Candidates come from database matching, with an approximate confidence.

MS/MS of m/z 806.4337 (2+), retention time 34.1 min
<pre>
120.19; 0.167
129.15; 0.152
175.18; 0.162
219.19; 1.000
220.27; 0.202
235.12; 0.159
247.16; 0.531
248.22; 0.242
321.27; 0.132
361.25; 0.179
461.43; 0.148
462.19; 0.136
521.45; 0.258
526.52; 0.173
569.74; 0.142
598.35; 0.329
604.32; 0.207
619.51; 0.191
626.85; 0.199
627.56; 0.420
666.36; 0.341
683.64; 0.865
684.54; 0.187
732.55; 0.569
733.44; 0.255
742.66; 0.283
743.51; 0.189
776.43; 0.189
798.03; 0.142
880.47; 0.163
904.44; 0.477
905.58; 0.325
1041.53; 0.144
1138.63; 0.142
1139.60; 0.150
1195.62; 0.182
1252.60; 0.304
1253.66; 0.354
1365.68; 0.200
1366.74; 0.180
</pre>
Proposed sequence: FVIGGPHGDTGLTGRK
Match confidence: 99%
Formula: C71H114N22O21
Error: -0.0 ppm
Intensity explained: 61%
Bond coverage: 8 of 15
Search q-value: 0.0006
Residues whose order the peaks leave open: F1-V2, G8-D9, T10-L12, T13-K16
Fragment matches:
* 461.43 = y4
* 732.55 = y7 +TGL
* 904.44 = y9 +GD
* 1041.53 = y10 +H
* 521.45 = y10++
* 1138.63 = y11 +P
* 569.74 = y11++
* 1195.62 = y12 +G
* 598.35 = y12++
* 1252.60 = y13 +G
* 1365.68 = y14 +I
* 683.64 = y14++
* 247.16 = b2 +FV
* 880.47 = b9
* 129.15 = y1-H2O
* 219.19 = a2
* 626.85 = y13++ or b13++
* 733.44 = y7 isotope
* 905.58 = y9 isotope
* 1366.74 = y14 isotope

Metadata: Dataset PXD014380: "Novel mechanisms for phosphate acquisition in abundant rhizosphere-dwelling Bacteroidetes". Material from Flavobacterium sp. 316 was analysed. Conditions of this sample: strain: DSM2064 (UW101); treatment: phosphate deplete; dose: 50 µM KH2PO4; medium: Minimal A medium with glucose. The peptides come from proteins digested with trypsin. Instrument of acquisition: Orbitrap Fusion ETD. Fragment m/z values are accurate only to about 0.5.